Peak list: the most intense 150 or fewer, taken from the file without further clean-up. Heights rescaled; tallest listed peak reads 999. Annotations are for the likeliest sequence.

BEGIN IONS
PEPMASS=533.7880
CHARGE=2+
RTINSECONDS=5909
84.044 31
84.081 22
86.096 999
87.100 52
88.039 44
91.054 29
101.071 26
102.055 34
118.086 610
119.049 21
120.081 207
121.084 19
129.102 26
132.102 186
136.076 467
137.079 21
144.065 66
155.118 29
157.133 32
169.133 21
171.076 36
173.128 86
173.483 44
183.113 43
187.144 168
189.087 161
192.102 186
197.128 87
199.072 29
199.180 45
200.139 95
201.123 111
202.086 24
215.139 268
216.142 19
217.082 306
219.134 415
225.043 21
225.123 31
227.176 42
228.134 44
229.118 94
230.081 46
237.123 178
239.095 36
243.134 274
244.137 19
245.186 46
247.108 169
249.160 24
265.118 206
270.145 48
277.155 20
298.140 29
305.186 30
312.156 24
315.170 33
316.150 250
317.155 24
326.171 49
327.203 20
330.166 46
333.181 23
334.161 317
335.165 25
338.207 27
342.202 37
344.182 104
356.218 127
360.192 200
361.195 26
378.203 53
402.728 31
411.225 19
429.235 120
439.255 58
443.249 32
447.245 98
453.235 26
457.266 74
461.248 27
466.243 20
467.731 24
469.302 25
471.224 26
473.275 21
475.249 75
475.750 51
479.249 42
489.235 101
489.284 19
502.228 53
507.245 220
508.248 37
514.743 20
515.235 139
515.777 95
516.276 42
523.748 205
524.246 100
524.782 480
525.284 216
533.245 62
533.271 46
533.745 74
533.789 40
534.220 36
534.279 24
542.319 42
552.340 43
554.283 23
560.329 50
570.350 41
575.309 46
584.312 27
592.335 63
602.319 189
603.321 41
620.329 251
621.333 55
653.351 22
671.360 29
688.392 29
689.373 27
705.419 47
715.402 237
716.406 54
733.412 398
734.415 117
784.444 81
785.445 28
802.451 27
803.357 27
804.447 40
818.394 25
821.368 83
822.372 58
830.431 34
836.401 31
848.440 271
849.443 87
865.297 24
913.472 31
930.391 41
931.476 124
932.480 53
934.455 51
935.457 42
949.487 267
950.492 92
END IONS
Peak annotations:
  118.086 y1+
  219.134 y2+
  334.161 y3+
  447.245 y4+
  560.329 y5+
  689.373 y6+
  802.451 y7+
  265.118 b2+
  378.203 b3+
  507.245 b4+
  620.329 b5+
  733.412 b6+
  848.440 b7+
  949.487 b8+
  201.123 y2-H2O+
  316.150 y3-H2O+
  429.235 y4-H2O+
  542.319 y5-H2O+
  671.360 y6-H2O+
  784.444 y7-H2O+
  247.108 b2-H2O+
  360.192 b3-H2O+
  489.235 b4-H2O+
  602.319 b5-H2O+
  715.402 b6-H2O+
  830.431 b7-H2O+
  931.476 b8-H2O+
  237.123 a2+
  479.249 a4+
  592.335 a5+
  705.419 a6+
  524.782 precursor-H2O++
  533.789 precursor++
  187.144 internal TI-CO
  189.087 internal DT-CO
  197.128 internal TI-H2O
  199.072 internal DT-H2O
  199.180 internal LL-CO
  215.139 internal TI
  217.082 internal DT
  225.123 internal IE-H2O
  227.176 internal LL
  229.118 internal LD
  243.134 internal IE
  312.156 internal LDT-H2O
  326.171 internal TIE-H2O
  330.166 internal LDT
  338.207 internal IEL-H2O
  342.202 internal LLD
  344.182 internal TIE
  356.218 internal IEL
  443.249 internal LLDT
  457.266 internal TIEL
  469.302 internal IELL
  84.044 E-H2O immonium
  86.096 L/I immonium
  88.039 D immonium
  102.055 E immonium
  136.076 Y immonium
  87.100 L/I immonium isotope
  137.079 Y immonium isotope
  216.142 internal TI isotope
  244.137 internal IE isotope
  317.155 y3-H2O+ isotope
  335.165 y3+ isotope
  361.195 b3-H2O+ isotope
  508.248 b4+ isotope
  525.284 precursor-H2O++ isotope
  603.321 b5-H2O+ isotope
  621.333 b5+ isotope
  716.406 b6-H2O+ isotope
  734.415 b6+ isotope
  785.445 y7-H2O+ isotope
  849.443 b7+ isotope
  932.480 b8-H2O+ isotope
  950.492 b8+ isotope
Suggested sequence: YTIELLDTV - 99%
Molecular formula: C49H79N9O17; Monoisotopic mass: 1065.5594 Da; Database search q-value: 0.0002; Source protein: Small G protein signaling modulator 2 (SGSM2, O43147); Residues: 782-790; Protein's organism: Homo sapiens; Neutral mass: 1065.561 Da; Order not fixed by the main ion series: Y1-T2

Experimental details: The analysed material came from Homo sapiens. Recorded for this sample: run type: fraction series; strain: SK-N-MC expressing HLA-A*02:01; material: cells; health: Ewing sarcoma; treatment: interferon gamma; dose: 100 IU/mL; time: 24 h; extract: HLA class I peptides (bb7.2 immunoprecipitation); fraction: 1. Take into account that no protease digestion was applied to these peptides. Instrument: Orbitrap Fusion (fragmentation by HCD).